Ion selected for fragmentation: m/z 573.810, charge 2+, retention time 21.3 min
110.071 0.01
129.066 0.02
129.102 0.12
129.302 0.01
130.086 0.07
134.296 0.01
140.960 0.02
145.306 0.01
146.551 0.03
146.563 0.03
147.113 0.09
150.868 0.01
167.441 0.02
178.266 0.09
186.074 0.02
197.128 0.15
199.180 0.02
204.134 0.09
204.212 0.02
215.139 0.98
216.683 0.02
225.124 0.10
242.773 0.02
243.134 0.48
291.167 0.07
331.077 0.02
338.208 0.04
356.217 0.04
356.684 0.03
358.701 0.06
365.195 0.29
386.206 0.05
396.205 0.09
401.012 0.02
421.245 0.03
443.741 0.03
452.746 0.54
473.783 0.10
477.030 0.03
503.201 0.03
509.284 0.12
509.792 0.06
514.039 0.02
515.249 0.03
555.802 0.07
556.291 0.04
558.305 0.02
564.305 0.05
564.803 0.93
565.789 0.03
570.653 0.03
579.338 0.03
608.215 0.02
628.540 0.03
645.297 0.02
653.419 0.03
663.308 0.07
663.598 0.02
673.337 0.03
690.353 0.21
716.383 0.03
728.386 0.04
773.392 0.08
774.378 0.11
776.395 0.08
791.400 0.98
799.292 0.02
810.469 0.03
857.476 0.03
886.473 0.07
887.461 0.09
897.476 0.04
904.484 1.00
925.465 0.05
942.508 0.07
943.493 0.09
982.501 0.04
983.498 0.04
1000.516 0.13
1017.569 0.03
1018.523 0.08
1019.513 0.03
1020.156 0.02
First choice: EIITDRQSGK
Match confidence: confident
Mods: none | Theoretical neutral mass: 1145.6041 Da | Matched intensity: 75% | Neutral mass: 1145.605 Da
Peak identities: {"129.102": "y1-18", "130.086": "y1-17", "147.113": "y1", "204.134": "y2", "215.139": "a2", "225.124": "b2-18", "243.134": "b2", "291.167": "y3", "338.208": "b3-18", "356.217": "b3", "396.205": "y7(2+)", "443.741": "y8-18(2+)", "452.746": "y8(2+)", "509.284": "y9(2+)", "558.305": "y5-17", "564.803": "prec-18(2+)", "690.353": "y6", "728.386": "b6", "773.392": "y7-18", "774.378": "y7-17", "791.400": "y7", "886.473": "y8-18", "887.461": "y8-17", "904.484": "y8", "925.465": "b8-18", "943.493": "b8", "982.501": "b9-18", "983.498": "b9-18 M+1", "1000.516": "b9", "1017.569": "y9"}

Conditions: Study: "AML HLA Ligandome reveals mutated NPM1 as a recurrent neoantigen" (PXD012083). The specimen is from Homo sapiens. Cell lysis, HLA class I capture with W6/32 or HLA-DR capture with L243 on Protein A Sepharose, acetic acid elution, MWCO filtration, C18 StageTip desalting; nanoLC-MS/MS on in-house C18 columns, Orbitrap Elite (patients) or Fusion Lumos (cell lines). Experimental condition: clinical group: acute myeloid leukemia; extract: HLA-bound peptides (immunoprecipitation). The peptides were not produced by a protease digestion step. MS/MS fragmentation: HCD.